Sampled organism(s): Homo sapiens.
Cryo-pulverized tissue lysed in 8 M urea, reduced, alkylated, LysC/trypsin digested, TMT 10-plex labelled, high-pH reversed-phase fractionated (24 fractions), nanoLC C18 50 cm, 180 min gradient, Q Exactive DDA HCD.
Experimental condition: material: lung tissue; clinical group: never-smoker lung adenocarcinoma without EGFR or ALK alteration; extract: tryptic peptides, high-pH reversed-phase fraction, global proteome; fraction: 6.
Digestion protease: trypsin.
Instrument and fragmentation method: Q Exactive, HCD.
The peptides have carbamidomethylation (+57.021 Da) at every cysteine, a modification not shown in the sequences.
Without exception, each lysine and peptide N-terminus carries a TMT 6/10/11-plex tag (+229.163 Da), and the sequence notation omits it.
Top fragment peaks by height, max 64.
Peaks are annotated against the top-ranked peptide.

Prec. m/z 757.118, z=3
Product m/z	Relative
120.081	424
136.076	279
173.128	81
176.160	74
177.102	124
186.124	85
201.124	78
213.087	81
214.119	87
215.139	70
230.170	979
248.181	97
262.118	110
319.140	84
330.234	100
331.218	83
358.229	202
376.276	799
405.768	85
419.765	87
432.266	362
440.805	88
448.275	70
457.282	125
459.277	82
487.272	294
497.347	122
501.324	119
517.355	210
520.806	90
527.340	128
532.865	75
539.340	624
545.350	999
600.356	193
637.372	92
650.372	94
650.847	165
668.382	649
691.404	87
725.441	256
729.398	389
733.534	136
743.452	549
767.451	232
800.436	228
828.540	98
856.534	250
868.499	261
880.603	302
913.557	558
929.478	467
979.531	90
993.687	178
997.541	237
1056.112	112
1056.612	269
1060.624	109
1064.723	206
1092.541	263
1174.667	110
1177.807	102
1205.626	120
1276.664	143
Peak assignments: 120.08 [imm F]; 136.08 [imm Y]; 230.17 [intact tag]; 330.23 [a1]; 358.23 [b1]; 376.28 [y1]; 440.81 [y3²⁺]; 459.28 [a2]; 487.27 [b2]; 497.35 [y4²⁺]; 532.87 [y5²⁺]; 600.36 [b3]; 729.40 [b4]; 733.53 [y2]; 800.44 [b5]; 880.60 [y3]; 929.48 [b6]; 993.69 [y4]; 1064.72 [y5]; 1092.54 [b7]; 1177.81 [y6]; 1205.63 [b8]; 1276.66 [b9]
First choice: QELEAEYLAIFKK [confident]
Modified residues: only the fixed ones
Explained intensity: 43%
Neutral mass: 2268.332 Da
Order not shown by the fragments: none